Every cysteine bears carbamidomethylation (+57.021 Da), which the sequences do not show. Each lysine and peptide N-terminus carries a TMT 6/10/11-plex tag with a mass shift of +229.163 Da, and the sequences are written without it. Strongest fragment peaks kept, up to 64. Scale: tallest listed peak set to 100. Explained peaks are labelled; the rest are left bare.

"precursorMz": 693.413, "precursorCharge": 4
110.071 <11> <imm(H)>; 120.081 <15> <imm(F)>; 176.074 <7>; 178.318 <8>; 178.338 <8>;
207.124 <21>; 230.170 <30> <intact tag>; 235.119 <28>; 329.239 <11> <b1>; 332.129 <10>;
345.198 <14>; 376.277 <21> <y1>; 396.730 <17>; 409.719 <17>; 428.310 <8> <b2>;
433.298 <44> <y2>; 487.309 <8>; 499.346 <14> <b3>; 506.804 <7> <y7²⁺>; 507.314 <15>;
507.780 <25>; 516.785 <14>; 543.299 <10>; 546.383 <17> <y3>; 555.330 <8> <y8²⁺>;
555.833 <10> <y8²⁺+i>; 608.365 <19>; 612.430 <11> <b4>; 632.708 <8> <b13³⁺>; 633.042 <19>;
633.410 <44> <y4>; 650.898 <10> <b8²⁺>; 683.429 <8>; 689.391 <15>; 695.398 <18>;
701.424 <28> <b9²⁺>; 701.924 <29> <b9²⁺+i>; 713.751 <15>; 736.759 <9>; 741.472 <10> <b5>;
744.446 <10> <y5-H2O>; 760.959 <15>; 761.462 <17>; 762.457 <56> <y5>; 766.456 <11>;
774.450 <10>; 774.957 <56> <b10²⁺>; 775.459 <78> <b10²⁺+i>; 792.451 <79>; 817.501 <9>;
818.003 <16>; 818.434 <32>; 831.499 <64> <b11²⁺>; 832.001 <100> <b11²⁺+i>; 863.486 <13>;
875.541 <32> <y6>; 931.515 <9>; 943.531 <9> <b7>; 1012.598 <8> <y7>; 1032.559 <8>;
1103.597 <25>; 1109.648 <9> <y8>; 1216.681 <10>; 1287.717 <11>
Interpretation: VVALESDKTFIPHLESLGK (confidence 99%)
PTMs: only the fixed ones
Theoretical neutral mass: 2769.6249 Da
Explained intensity: 57%
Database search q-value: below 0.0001
Protein match: Dimethyladenosine transferase 2, mitochondrial (TFB2M, Q9H5Q4)
Position in protein: 120-138
Species: Homo sapiens
Observed mass: 2769.623 Da

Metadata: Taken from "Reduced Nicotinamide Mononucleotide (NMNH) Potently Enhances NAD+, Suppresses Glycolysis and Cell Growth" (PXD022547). Source species: Homo sapiens. Digestion enzyme: trypsin. MS/MS on Orbitrap Fusion Lumos, fragmentation by HCD.